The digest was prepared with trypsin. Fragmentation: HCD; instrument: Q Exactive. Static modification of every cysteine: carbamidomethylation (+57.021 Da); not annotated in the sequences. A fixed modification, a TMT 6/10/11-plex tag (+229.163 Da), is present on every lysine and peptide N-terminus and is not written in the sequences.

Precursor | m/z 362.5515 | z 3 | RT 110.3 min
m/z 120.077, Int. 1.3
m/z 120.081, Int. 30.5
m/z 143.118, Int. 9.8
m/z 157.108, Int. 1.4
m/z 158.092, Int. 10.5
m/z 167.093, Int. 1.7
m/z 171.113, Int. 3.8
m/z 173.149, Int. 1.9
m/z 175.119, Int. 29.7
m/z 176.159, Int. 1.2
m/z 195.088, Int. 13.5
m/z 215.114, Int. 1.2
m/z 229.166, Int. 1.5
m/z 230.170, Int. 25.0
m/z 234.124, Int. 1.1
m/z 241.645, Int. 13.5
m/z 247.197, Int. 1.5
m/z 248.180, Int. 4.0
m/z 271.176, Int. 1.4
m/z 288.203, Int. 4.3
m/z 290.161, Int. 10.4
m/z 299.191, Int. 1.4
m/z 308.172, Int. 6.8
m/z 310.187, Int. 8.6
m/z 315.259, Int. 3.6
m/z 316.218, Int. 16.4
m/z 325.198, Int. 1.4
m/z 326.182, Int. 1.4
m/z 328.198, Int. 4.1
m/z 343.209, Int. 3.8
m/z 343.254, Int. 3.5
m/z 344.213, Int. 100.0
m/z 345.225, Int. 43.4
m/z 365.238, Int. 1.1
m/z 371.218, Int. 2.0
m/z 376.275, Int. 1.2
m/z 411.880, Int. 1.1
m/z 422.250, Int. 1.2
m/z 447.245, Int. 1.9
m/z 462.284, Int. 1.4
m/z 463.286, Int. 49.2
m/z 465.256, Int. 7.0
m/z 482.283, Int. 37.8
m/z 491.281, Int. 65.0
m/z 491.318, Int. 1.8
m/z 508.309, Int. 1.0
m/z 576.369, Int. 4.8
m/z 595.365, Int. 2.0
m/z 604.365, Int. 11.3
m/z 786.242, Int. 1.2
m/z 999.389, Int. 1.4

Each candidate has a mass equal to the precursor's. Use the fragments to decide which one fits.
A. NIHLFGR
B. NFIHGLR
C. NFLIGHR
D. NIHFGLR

NFIHGLR, candidate B. Matched b and y ions: 2 for A, 10 for B, 7 for C and 5 for D.

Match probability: 99%
Assignments: immonium F (120.081) | internal GL-CO (143.118) | y1-H2O (157.108) | y1-NH3 (158.092) | internal HG-CO (167.093) | internal GL (171.113) | y1 (175.119) | internal HG (195.088) | whole tag (230.170) | y4++ (241.645) | y2-NH3 (271.176) | y2 (288.203) | internal IHG (308.172) | a1 (316.218) | y3-NH3 (328.198) | b1 (344.213) | y3 (345.225) | b4++ (371.218) | a2 (463.286) | y4-NH3 (465.256) | y4 (482.283) | b2 (491.281) | a3 (576.369) | y5 (595.365) | b3 (604.365)